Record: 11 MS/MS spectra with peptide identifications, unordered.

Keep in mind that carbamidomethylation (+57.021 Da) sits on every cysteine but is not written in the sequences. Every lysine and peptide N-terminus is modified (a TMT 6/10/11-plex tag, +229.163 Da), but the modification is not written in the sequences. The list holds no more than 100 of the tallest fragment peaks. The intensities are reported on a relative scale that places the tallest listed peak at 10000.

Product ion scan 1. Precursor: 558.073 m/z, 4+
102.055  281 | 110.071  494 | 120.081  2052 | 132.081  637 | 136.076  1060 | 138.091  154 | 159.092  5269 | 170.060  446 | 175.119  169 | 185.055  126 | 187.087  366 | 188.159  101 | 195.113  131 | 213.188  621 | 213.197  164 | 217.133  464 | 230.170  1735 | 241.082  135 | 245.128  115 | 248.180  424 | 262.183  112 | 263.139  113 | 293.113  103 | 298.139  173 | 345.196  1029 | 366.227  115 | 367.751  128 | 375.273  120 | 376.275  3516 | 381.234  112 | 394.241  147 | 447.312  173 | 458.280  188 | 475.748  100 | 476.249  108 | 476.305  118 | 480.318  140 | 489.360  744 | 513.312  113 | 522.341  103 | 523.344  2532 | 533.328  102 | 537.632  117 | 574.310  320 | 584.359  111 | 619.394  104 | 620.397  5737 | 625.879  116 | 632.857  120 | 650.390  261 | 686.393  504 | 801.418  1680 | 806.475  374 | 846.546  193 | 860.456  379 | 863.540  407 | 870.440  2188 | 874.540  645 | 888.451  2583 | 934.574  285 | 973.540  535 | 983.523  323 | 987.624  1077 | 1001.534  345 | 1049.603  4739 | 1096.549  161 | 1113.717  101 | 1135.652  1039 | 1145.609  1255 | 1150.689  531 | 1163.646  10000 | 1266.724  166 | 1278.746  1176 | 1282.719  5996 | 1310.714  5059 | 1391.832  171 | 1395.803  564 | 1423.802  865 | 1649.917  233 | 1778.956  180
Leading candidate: FKEAN[Deamidated]NFLWPFK
Probability: 90%
Runners-up: FKEANN[Deamidated]FLWPFK (5%)
These differ only in where the modification sits.
Formula: C101[13C]12H164N19[15N]3O24
Theoretical neutral mass: 2228.2602 Da
Taxon: Homo sapiens
Precursor neutral mass: 2228.263 Da
Order taken from the database: F1-K2
Peak annotations under the best match:
102.06	immonium E
120.08	immonium F
159.09	immonium W
217.13	int(PF-28)
230.17	whole tag
245.13	int(PF)
367.75	b2^2+
376.28	y1
523.34	y2
620.40	y3
806.48	y4
863.54	b3
934.57	b4
1049.60	b5
1135.65	a6
1163.65	b6
1282.72	a7
1310.71	b7
1395.80	a8
1423.80	b8

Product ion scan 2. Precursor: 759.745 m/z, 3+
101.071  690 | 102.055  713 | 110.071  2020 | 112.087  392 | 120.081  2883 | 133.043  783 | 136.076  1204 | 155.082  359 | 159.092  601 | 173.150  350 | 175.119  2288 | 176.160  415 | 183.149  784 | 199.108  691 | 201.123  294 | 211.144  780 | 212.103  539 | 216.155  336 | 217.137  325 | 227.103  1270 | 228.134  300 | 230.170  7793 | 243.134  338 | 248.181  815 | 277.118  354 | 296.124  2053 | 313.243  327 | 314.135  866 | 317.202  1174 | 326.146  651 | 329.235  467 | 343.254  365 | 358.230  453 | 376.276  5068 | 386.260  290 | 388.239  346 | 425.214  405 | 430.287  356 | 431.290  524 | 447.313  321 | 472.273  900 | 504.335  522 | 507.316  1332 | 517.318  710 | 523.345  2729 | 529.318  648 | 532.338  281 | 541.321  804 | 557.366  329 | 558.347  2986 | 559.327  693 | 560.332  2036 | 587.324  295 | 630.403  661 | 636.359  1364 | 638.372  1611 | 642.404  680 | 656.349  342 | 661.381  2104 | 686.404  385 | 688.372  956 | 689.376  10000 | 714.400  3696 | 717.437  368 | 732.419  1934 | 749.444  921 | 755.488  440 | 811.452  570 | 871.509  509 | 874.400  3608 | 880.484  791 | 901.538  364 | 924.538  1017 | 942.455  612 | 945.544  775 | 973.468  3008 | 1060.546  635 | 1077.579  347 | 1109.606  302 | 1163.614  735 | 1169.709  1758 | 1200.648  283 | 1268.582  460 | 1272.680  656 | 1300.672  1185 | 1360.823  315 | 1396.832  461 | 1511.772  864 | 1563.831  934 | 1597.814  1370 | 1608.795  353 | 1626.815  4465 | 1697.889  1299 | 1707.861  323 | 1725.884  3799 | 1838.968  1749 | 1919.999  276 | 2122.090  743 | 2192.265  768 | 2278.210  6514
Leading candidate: QNLEPLFEQYIN[Deamidated]NLRR
Probability: 98%
Formula: C99[13C]4H162N27[15N]O30
Theoretical neutral mass: 2276.2116 Da
Precursor neutral mass: 2276.213 Da
Order taken from the database: L3-E4, F7-E8, Q9-N12, N13-R15
Peak annotations:
101.07	immonium Q
102.06	immonium E
112.09	immonium R-17
120.08	immonium F
136.08	immonium Y
175.12	y1
230.17	whole tag
358.23	b1
472.27	b2
541.32	y4-17
557.37	a3
558.35	y4
656.35	y5-17
686.40	a4
714.40	b4
811.45	b5
924.54	b6
1060.55	y8-17
1077.58	y8
1200.65	b8
1563.83	y12
1920.00	y15

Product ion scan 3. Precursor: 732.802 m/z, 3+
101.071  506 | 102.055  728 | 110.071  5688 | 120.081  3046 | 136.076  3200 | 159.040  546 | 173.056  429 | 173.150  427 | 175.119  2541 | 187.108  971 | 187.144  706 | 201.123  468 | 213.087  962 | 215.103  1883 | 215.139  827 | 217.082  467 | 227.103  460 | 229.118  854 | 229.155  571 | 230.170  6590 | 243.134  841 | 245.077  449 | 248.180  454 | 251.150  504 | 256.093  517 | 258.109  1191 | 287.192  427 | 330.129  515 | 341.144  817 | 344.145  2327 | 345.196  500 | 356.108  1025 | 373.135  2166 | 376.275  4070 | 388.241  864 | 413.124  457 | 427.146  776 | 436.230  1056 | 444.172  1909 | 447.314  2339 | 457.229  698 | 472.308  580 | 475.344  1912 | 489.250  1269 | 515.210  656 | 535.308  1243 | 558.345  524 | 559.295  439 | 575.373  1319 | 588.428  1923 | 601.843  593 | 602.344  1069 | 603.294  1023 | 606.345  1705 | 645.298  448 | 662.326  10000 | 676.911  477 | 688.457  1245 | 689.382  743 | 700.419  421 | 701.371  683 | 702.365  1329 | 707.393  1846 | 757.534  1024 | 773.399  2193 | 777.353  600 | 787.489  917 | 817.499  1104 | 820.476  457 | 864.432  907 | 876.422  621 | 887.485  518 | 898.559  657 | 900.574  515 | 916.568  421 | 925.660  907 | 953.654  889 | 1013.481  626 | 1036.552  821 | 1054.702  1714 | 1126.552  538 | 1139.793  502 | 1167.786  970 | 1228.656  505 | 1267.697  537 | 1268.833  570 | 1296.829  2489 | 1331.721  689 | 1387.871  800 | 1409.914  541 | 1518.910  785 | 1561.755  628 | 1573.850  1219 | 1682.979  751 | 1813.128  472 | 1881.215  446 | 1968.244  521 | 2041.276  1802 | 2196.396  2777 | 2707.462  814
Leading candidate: GIKPVTLELGGKSPL
Probability: 90%
Formula: C93[13C]12H181N20[15N]3O26
Theoretical neutral mass: 2195.3862 Da
Taxon: Homo sapiens
Precursor neutral mass: 2195.384 Da
Specificity: one end was not made by the enzyme
Order taken from the database: I2-K3, P4-V5, G10-K12, P14-L15
Peak annotations:
102.06	immonium E
229.16	y2
230.17	whole tag
287.19	b1
757.53	b3
787.49	y6
900.57	y7
925.66	a5
953.65	b5
1054.70	b6
1139.79	a7
1167.79	b7
1268.83	a8
1296.83	b8
1409.91	b9
1881.22	b12
1968.24	b13
2196.40	precursor

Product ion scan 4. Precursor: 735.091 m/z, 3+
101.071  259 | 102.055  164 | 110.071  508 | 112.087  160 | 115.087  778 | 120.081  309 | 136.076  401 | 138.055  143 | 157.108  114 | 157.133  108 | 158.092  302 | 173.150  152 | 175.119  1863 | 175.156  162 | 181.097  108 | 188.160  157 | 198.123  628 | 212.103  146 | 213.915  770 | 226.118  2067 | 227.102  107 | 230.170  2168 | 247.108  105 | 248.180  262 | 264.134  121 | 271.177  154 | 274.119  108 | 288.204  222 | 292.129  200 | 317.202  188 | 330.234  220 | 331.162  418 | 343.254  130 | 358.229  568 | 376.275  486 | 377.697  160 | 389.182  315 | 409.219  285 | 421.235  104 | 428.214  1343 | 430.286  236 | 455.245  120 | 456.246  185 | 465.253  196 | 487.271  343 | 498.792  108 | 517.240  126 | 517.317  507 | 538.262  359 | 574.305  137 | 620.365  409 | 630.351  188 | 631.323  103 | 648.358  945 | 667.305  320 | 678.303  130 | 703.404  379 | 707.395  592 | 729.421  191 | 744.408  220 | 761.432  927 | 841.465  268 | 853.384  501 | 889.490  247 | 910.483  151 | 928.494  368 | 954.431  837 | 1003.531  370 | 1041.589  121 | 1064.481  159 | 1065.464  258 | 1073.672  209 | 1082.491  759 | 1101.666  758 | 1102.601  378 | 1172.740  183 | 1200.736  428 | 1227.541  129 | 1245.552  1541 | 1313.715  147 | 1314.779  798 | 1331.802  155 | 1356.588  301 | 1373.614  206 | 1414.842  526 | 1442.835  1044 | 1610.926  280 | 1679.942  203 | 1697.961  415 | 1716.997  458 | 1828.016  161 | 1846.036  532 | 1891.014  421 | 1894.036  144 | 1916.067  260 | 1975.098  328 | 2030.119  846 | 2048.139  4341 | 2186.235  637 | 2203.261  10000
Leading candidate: QESGLKVNQPASFAIR
Probability: 99%
Formula: C92[13C]8H165N25[15N]2O28
Theoretical neutral mass: 2202.2526 Da
Taxon: Homo sapiens
Precursor neutral mass: 2202.251 Da
Specificity: one end was not made by the enzyme
Order taken from the database: P10-A11, F13-A14
Peak annotations:
101.07	immonium Q
102.06	immonium E
112.09	immonium R-17
120.08	immonium F
157.11	y1-18
158.09	y1-17
175.12	y1
230.17	whole tag
271.18	y2-17
288.20	y2
330.23	a1
358.23	b1
487.27	b2
574.31	b3
631.32	b4
729.42	precursor-17^3+
744.41	b5
761.43	y7
889.49	y8
1003.53	y9
1073.67	a6
1101.67	b6
1102.60	y10
1172.74	a7
1200.74	b7
1314.78	b8
1414.84	a9
1442.84	b9
1610.93	b11
1679.94	b12-18
1697.96	b12
1717.00	y14
1828.02	b13-17
1846.04	y15
1916.07	b14
2203.26	precursor

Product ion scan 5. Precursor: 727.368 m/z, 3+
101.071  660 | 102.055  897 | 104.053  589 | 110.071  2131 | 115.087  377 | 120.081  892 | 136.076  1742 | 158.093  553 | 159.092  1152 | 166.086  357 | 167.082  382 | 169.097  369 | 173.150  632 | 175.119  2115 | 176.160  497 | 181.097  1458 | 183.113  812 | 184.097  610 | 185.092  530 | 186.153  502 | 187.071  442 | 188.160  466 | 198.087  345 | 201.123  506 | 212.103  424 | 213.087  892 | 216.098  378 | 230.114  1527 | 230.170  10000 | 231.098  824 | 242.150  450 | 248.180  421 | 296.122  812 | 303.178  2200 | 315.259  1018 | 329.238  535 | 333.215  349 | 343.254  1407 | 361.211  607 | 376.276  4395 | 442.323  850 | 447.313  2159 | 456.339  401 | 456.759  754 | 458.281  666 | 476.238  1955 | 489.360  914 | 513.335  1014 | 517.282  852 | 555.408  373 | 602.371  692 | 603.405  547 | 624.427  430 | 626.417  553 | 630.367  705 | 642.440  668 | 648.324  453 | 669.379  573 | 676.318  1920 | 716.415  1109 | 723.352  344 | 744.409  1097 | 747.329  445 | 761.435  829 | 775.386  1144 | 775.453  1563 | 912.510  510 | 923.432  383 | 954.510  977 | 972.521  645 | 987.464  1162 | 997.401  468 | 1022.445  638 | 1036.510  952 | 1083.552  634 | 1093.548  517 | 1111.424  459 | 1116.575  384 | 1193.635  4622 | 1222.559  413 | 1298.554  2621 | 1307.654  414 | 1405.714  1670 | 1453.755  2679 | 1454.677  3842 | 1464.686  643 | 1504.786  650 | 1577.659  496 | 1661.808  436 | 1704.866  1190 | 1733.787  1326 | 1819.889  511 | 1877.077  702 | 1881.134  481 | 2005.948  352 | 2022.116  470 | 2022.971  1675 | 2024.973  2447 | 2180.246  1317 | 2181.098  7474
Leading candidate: MDAEVPDVNIEGPDAK and a sodium ion in place of a proton (+21.982 Da), position not fixed by the fragments
Probability: 90%
Taxon: Homo sapiens
Precursor neutral mass: 2179.082 Da
Peak annotations:
102.06	immonium E
104.05	immonium M
230.17	whole tag
333.22	a1
361.21	b1
376.28	y1
447.31	y2
476.24	b2
648.32	a4
676.32	b4
716.42	y5
775.39	b5
987.46	b7
1193.64	y9
1405.71	y11
1464.69	b11
1504.79	y12
1704.87	y14
1733.79	b14
1819.89	y15

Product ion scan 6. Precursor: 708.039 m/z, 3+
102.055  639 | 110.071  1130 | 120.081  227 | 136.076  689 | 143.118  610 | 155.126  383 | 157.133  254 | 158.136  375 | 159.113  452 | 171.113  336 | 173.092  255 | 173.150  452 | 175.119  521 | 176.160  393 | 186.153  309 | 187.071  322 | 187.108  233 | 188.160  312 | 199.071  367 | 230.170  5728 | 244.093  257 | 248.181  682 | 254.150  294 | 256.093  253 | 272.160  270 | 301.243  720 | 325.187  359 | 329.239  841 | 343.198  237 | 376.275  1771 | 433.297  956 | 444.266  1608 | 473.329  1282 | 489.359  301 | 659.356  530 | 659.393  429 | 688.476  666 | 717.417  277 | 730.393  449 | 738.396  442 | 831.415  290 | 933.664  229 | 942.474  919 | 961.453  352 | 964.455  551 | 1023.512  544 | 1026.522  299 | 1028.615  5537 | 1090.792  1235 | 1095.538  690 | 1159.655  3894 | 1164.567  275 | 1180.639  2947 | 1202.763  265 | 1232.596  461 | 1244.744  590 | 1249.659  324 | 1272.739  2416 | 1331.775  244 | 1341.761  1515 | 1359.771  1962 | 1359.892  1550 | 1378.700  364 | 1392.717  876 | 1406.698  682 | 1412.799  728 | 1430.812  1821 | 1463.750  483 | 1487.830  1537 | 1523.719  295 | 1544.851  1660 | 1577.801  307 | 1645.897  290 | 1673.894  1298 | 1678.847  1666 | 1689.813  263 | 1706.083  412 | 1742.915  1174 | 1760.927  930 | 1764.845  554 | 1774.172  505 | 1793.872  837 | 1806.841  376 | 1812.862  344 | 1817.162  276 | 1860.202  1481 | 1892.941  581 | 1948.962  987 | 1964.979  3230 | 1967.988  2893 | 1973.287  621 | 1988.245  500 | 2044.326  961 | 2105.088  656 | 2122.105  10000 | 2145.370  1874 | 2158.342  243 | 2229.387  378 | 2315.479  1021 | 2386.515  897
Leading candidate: VDTNAPDLSLEGPEGK + a sodium ion in place of a proton (+21.982 Da) (site open)
Probability: 90%
Taxon: Homo sapiens
Precursor neutral mass: 2121.095 Da
Peak annotations:
102.06	immonium E
230.17	whole tag
301.24	a1
329.24	b1
376.28	y1
433.30	y2
444.27	b2
659.36	b4
659.39	y4
730.39	b5
831.42	y14-17^2+
942.47	b7
1180.64	y9
1378.70	a11
1392.72	y11
1406.70	b11
1463.75	y12
1577.80	y13
1678.85	y14
1689.81	b14
1793.87	y15
2122.11	precursor

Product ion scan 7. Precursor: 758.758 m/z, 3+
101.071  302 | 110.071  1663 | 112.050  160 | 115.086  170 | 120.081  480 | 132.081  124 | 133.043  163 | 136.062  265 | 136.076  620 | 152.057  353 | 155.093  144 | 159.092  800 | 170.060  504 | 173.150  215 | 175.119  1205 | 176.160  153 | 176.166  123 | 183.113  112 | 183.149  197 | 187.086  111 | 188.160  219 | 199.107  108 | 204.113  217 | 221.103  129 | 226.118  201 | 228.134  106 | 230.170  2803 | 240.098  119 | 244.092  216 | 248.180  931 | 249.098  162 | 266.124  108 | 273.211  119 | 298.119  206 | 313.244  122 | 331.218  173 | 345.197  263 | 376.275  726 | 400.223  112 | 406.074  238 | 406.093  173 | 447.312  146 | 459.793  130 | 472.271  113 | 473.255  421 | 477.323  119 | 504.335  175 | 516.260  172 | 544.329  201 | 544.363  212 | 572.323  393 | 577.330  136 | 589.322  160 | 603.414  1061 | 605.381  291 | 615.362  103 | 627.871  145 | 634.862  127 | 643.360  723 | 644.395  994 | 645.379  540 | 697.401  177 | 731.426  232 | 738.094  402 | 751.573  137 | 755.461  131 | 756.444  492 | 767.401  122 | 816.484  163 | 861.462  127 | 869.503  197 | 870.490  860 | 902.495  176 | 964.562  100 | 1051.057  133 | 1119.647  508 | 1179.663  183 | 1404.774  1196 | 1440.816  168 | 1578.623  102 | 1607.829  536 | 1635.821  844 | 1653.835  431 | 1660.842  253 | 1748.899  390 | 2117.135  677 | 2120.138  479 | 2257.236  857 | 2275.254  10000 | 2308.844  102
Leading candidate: N[Deamidated]QVALNPQNTVFDAKR
Probability: 98%
Formula: C94[13C]8H166N26[15N]2O30
Theoretical neutral mass: 2273.2534 Da
Taxon: Homo sapiens
Precursor neutral mass: 2273.252 Da
Order taken from the database: P7-Q8, N9-D13, A14-K15
Peak annotations:
101.07	immonium Q
120.08	immonium F
175.12	y1
230.17	whole tag
345.20	b1
473.26	b2
544.33	a3
572.32	b3
603.41	y3
615.36	a4
643.36	b4
756.44	b5
870.49	b6
1179.66	y8
1404.77	y10
1653.84	b13-18

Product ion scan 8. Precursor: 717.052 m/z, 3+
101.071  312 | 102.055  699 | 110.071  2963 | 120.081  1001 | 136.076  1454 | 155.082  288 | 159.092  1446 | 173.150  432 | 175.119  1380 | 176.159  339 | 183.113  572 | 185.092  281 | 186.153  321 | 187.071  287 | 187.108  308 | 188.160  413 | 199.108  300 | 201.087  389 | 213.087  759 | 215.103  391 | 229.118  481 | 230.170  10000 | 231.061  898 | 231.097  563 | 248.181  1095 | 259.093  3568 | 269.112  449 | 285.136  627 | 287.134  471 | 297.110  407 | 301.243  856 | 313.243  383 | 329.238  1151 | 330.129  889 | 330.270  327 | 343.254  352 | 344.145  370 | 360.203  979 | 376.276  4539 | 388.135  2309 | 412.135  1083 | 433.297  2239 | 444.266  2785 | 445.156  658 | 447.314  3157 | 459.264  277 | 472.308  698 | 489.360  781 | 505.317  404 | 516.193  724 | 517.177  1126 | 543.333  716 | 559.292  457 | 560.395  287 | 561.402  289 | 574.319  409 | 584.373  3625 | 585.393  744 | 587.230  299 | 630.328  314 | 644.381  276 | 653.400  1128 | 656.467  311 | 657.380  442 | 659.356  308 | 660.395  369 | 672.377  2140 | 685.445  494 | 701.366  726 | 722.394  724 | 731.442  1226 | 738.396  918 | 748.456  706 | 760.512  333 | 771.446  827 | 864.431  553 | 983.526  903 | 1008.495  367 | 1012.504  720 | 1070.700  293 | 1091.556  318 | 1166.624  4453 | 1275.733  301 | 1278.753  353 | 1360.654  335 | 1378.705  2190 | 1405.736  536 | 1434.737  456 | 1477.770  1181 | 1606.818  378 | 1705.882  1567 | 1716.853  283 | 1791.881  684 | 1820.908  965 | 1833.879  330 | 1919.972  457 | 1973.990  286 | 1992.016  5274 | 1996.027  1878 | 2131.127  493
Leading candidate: VDVEVPDVSLEGPEGK plus a sodium ion in place of a proton (+21.982 Da), site not determined
Probability: 90%
Taxon: Homo sapiens
Precursor neutral mass: 2148.134 Da
Peak annotations:
102.06	immonium E
230.17	whole tag
301.24	a1
329.24	b1
344.15	int(DVE)
376.28	y1
433.30	y2
444.27	b2
543.33	b3
644.38	a4
672.38	b4
738.40	y5
771.45	b5
983.53	b7
1166.62	y9
1378.71	y11
1477.77	y12
1606.82	y13
1705.88	y14
1716.85	b14
1820.91	y15

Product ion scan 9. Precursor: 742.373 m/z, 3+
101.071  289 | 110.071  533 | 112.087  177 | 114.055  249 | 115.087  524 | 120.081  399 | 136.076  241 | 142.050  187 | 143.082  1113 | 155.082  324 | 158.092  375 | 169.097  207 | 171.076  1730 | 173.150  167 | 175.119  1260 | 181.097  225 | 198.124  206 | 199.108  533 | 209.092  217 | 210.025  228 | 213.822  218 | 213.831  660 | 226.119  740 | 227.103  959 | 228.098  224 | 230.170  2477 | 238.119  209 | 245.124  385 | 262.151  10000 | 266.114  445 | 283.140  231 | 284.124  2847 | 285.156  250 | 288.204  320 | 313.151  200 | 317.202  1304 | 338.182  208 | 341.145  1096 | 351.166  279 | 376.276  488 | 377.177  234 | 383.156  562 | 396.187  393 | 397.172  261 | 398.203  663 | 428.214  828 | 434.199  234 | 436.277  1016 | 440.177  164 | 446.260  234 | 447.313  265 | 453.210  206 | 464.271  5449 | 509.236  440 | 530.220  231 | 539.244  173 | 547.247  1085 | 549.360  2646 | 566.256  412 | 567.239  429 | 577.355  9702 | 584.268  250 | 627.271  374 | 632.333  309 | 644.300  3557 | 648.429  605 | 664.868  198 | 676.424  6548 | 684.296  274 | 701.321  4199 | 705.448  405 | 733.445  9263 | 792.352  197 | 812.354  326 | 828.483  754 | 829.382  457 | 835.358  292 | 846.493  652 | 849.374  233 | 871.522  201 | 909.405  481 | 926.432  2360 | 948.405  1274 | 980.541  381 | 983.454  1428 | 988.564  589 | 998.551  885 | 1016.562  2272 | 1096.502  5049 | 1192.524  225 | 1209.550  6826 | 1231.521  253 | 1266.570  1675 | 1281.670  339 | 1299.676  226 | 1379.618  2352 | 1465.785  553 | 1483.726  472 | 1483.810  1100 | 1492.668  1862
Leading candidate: SFIVGP[Oxidation]P[Oxidation]GP[Oxidation]P[Oxidation]GPQGPP[Oxidation]GDSR
Probability: 90%
Formula: C94[13C]4H150N25[15N]O33
Theoretical neutral mass: 2224.0963 Da
Taxon: Homo sapiens
Precursor neutral mass: 2224.097 Da
Order taken from the database: none
Peak annotations:
101.07	immonium Q
112.09	immonium R-17
120.08	immonium F
143.08	int(GP[Oxidation]-28)
155.08	int(GP)
158.09	y1-17
171.08	int(GP[Oxidation])
175.12	y1
198.12	int(PQ-28)
199.11	int(P[Oxidation]P[Oxidation]-28)
209.09	y4-17^2+
226.12	int(PQ)
227.10	int(P[Oxidation]P[Oxidation])
230.17	whole tag
245.12	y2-17
262.15	y2
283.14	int(GPQ)
284.12	int(GP[Oxidation]P[Oxidation])
317.20	b1
341.15	int(GP[Oxidation]P[Oxidation]G)
351.17	y7^2+
377.18	y3
383.16	int(PP[Oxidation]GD)
396.19	int(P[Oxidation]GPQ)
397.17	int(P[Oxidation]P[Oxidation]GP[Oxidation])
434.20	y4
436.28	a2
446.26	b2-18
453.21	int(P[Oxidation]GPQG)
464.27	b2
509.24	int(P[Oxidation]P[Oxidation]GPQ)
530.22	y5-17
547.25	y5
549.36	a3
566.26	int(P[Oxidation]P[Oxidation]GPQG)
567.24	int(P[Oxidation]P[Oxidation]GP[Oxidation]P[Oxidation]G)
577.36	b3
627.27	y6-17
644.30	y6
648.43	a4
676.42	b4
684.30	y7-17
701.32	y7
705.45	a5
733.45	b5
812.35	y8-17
828.48	b6-18
829.38	y8
846.49	b6
909.41	y9-17
926.43	y9
983.45	y10
988.56	a8
998.55	b8-18
1016.56	b8
1096.50	y11
1192.52	y12-17
1209.55	y12
1266.57	y13
1281.67	b11-18
1299.68	b11
1379.62	y14
1492.67	y15

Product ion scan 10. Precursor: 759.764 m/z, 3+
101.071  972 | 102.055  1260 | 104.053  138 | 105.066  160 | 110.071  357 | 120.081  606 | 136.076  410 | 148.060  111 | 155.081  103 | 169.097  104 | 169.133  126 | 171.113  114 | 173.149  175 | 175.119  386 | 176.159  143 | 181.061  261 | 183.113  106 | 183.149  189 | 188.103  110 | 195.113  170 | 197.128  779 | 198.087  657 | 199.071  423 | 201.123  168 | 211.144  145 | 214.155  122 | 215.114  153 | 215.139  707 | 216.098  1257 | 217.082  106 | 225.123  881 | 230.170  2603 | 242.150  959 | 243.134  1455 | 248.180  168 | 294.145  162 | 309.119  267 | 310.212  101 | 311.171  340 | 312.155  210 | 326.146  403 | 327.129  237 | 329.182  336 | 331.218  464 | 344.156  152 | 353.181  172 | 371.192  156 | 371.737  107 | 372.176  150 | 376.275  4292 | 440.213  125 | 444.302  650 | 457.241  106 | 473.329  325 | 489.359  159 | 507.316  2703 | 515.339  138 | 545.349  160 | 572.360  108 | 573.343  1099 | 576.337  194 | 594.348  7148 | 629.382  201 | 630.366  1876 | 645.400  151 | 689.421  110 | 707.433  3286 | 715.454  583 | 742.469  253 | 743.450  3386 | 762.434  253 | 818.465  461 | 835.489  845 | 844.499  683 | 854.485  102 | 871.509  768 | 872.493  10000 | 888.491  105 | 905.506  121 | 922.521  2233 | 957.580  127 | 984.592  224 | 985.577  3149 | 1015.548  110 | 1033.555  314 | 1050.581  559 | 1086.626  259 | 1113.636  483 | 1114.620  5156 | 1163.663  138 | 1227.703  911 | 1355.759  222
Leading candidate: TLQ[Deamidated]GLEIELQSQLSMK
Probability: 98%
Formula: C94[13C]8H175N21[15N]2O32S
Theoretical neutral mass: 2276.2703 Da
Precursor neutral mass: 2276.270 Da
Order taken from the database: none
Peak annotations:
101.07	immonium Q
102.06	immonium E
104.05	immonium M
171.11	int(GL)
183.11	int(LS-18)
188.10	int(QS-28)
198.09	int(QS-18)
201.12	int(LS)
214.16	int(LQ-28)
215.14	int(LQ[Deamidated]-28)
216.10	int(QS)
230.17	whole tag
242.15	int(LQ)
243.13	int(LQ[Deamidated])
311.17	int(LQS-18)
326.15	int(QSQ-18)
329.18	int(LQS)
331.22	b1
344.16	int(QSQ)
353.18	int(ELQ-18)
371.19	int(ELQ)
372.18	int(EIE)
376.28	y1
444.30	b2
457.24	int(LQSQ)
507.32	y2
545.35	a3
573.34	b3
576.34	y3-18
594.35	y3
630.37	b4
689.42	y4-18
707.43	y4
715.45	a5
743.45	b5
818.47	y5-17
835.49	y5
844.50	a6
854.49	b6-18
872.49	b6
922.52	y6
957.58	a7
985.58	b7
1033.56	y7-17
1050.58	y7
1086.63	a8
1114.62	b8
1163.66	y8
1227.70	b9
1355.76	b10

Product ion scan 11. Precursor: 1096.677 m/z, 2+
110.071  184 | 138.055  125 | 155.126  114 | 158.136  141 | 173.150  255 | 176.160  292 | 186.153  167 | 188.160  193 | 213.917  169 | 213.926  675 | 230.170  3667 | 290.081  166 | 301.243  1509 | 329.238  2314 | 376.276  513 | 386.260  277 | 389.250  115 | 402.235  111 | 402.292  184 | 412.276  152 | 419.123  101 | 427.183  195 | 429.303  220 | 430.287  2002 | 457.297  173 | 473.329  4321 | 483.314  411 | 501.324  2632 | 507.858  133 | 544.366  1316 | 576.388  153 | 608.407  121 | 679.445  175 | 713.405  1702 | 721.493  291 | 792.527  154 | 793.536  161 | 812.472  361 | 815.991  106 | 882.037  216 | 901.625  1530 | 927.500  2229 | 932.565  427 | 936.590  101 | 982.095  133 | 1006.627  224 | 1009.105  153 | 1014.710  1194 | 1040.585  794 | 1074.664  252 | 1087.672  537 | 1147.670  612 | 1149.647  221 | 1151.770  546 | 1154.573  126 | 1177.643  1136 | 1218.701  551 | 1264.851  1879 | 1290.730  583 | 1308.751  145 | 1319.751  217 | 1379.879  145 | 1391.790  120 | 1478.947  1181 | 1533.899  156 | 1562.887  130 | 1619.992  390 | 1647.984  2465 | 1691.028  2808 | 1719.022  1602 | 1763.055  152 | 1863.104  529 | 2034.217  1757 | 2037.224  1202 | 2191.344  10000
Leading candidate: VTAPDVDLHLKAPK picked at isotope +1
Probability: 99%
Formula: C92[13C]12H174N21[15N]3O26
Theoretical neutral mass: 2190.3345 Da
Taxon: Homo sapiens
Precursor neutral mass: 2191.339 Da (M+1 peak)
Order taken from the database: P4-D5
Peak annotations:
110.07	immonium H
230.17	whole tag
301.24	a1
329.24	b1
376.28	y1
402.29	a2
412.28	b2-18
427.18	int(PDVD)
429.30	int(KA)
430.29	b2
473.33	y2
483.31	b3-18
501.32	b3
544.37	y3
608.41	int(HLK)
679.45	int(HLKA)
713.41	b5
721.49	int(LHLK)
812.47	b6
901.63	y4
927.50	b7
1014.71	y5
1040.59	b8
1087.67	precursor-17^2+
1149.65	a9
1151.77	y6
1177.64	b9
1264.85	y7
1290.73	b10
1379.88	y8
1478.95	y9
1619.99	a11
1647.98	b11
1691.03	y11
1719.02	b12
1863.10	y13
2191.34	precursor

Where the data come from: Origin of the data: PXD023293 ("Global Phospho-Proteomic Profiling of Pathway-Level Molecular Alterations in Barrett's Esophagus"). Sampled organism(s): Homo sapiens. The proteins were cleaved with trypsin. The mass spectrometer was Q Exactive HF-X. These are deconvoluted peaks, so an ion of higher charge, the precursor included, can appear at its 1+ m/z.